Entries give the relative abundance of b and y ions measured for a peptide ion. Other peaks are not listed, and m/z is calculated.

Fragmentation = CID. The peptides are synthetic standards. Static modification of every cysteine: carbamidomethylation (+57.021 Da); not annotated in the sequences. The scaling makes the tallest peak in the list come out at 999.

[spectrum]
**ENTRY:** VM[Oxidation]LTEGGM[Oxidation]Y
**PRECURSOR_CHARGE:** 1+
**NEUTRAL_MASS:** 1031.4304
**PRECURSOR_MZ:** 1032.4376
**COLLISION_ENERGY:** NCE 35
M/Z,Abund,ion
329.117,30,y2+
360.195,41,b3+
386.138,20,y3+
443.159,132,y4+
461.243,64,b4+
572.202,599,y5+
590.285,299,b5+
647.307,113,b6+
673.250,520,y6+
704.328,233,b7+
786.334,999,y7+
851.364,906,b8+
933.369,82,y8+

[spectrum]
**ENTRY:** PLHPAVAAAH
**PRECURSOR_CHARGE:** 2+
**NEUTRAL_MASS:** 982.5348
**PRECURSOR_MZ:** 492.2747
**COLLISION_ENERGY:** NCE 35
M/Z,Abund,ion
156.077,73,y1+
211.144,30,b2+
227.114,11,y2+
298.151,14,y3+
318.677,55,y7++
348.203,466,b3+
369.188,43,y4+
379.221,16,b8++
387.206,805,y8++
414.740,31,b9++
443.748,47,y9++
445.256,14,b4+
468.257,19,y5+
516.293,6,b5+
539.294,40,y6+
615.361,38,b6+
636.346,999,y7+
686.398,12,b7+
757.436,27,b8+
773.405,227,y8+
828.473,232,b9+
886.489,6,y9+

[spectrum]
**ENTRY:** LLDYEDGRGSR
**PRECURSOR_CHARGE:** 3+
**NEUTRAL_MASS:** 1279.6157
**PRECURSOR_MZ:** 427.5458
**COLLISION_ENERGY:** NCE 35
M/Z,Abund,ion
131.579,1,y2++
160.090,1,y3++
175.119,1,y1+
227.175,146,b2+
238.140,1,y4++
262.151,1,y2+
266.651,126,y5++
319.172,2,y3+
324.165,11,y6++
342.202,30,b3+
388.686,27,y7++
470.218,128,y8++
475.274,1,y4+
481.733,2,b8++
505.266,5,b4+
510.243,2,b9++
527.731,999,y9++
532.295,3,y5+
584.273,177,y10++
634.308,4,b5+
647.322,1,y6+
749.335,27,b6+

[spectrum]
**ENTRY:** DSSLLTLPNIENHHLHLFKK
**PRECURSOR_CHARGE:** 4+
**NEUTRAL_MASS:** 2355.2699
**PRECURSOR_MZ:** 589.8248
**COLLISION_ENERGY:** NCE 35
M/Z,Abund,ion
203.066,31,b2+
262.506,8,y6+++
268.184,9,y4++
275.208,1,y2+
290.098,20,b3+
336.713,3,y5++
391.893,3,y9+++
393.255,11,y6++
403.182,62,b4+
422.276,5,y3+
434.907,7,y10+++
472.602,16,y11+++
510.616,15,y12+++
516.266,122,b5+
524.599,17,b14+++
530.314,104,y8++
535.360,757,y4+
542.967,301,y13+++
562.293,45,b15+++
617.314,21,b6+
645.674,9,b17+++
652.039,999,y16+++
672.419,5,y5+
689.734,365,y17+++
708.399,18,y11++
718.744,639,y18+++
730.398,16,b7+
737.395,18,b19+++
747.755,23,y19+++
765.420,9,y12++
785.503,54,y6+
786.394,11,b14++
813.947,209,y13++
842.936,4,b15++
870.489,24,y14++
911.466,1,b16++
921.013,37,y15++
922.562,1,y7+
941.494,2,b9+
968.008,5,b17++
977.555,29,y16++
1041.542,1,b18++
1077.613,1,y18++
1183.620,1,b11+

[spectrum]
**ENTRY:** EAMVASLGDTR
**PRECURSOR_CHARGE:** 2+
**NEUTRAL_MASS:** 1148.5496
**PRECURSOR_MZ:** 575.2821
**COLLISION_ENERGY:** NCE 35
M/Z,Abund,ion
175.119,9,y1+
201.087,47,b2+
276.167,205,y2+
281.153,3,y5++
324.669,4,y6++
332.127,126,b3+
360.188,6,y7++
391.194,101,y3+
409.722,24,y8++
431.196,157,b4+
448.215,724,y4+
475.242,129,y9++
502.233,198,b5+
510.761,10,y10++
561.299,228,y5+
589.265,41,b6+
648.331,641,y6+
702.349,175,b7+
719.368,999,y7+
759.371,47,b8+
818.437,245,y8+
874.398,74,b9+
949.477,77,y9+
975.445,11,b10+
1020.514,2,y10+

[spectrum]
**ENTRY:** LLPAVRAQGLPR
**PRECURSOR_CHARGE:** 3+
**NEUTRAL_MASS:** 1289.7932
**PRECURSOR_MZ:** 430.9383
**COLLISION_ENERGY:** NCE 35
M/Z,Abund,ion
175.119,2,y1+
193.132,1,y3++
221.642,1,y4++
227.175,125,b2+
272.172,1,y2+
321.190,1,y6++
324.228,5,b3+
325.721,2,b6++
361.240,1,b7++
385.256,1,y3+
395.265,4,b4+
399.241,3,y7++
425.269,3,b8++
442.277,3,y4+
448.775,8,y8++
484.293,10,y9++
494.334,1,b5+
510.322,1,b10++
532.820,999,y10++
570.336,1,y5+
589.362,6,y11++
641.373,1,y6+
650.435,1,b6+
797.474,1,y7+
849.531,1,b8+
1019.636,1,b10+

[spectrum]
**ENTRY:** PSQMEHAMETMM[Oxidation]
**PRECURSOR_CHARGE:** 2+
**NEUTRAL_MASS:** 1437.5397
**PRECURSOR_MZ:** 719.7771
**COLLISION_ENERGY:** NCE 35
M/Z,Abund,ion
297.094,343,y2+
313.151,91,b3+
391.169,6,b7++
398.141,263,y3+
433.664,2,y7++
444.191,57,b4+
498.185,13,y8++
521.210,132,b9++
527.184,179,y4+
563.705,64,y9++
571.734,568,b10++
573.234,169,b5+
627.735,53,y10++
637.254,321,b11++
658.224,271,y5+
710.293,999,b6+
729.262,48,y6+
781.330,405,b7+
866.320,276,y7+
912.370,606,b8+
995.363,113,y8+
1041.413,792,b9+
1126.404,81,y9+
1142.460,400,b10+
1254.462,31,y10+
1273.501,585,b11+
1341.494,17,y11+

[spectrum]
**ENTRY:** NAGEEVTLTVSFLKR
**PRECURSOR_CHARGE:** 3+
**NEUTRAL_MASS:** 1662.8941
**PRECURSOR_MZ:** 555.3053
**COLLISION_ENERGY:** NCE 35
M/Z,Abund,ion
175.119,2,y1+
186.087,40,b2+
243.109,7,b3+
282.187,3,y4++
303.214,2,y2+
372.151,14,b4+
375.237,3,y6++
416.298,2,y3+
425.761,13,y7++
482.303,13,y8++
501.194,12,b5+
563.366,4,y4+
582.361,78,y10++
600.262,3,b6+
646.882,164,y11++
650.398,6,y5+
701.310,5,b7+
711.404,86,y12++
739.914,999,y13++
745.398,3,b14++
749.467,5,y6+
775.433,77,y14++
814.394,1,b8+
850.515,4,y7+
915.442,1,b9+
963.599,3,y8+
1014.510,1,b10+
1064.646,1,y9+
1101.542,1,b11+
1163.715,1,y10+
1292.757,1,y11+